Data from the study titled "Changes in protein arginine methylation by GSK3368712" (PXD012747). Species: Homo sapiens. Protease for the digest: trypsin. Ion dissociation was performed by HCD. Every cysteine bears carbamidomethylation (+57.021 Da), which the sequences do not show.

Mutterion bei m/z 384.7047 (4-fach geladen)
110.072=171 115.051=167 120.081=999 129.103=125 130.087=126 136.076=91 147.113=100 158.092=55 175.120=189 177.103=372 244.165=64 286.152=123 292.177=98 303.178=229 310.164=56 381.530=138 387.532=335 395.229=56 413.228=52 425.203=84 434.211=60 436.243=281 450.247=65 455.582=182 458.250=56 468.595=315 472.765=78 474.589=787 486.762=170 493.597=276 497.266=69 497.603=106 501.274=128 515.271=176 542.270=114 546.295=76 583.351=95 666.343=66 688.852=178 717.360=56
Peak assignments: immonium F at 120.081, y14+++ at 474.589, y15+++ at 493.597, y2 at 303.178, y1 at 175.120, y13+++ at 455.582, b12++ at 515.271, b11++ at 486.762, b2 at 115.051, y2-NH3 at 286.152, y3 at 450.247, b10++ at 458.250, y1-NH3 at 158.092
Proposed peptides:
1. GGGGFR(me2)GR(me2)GGGGGFQR - likely
Neutral mass: 1534.790 Da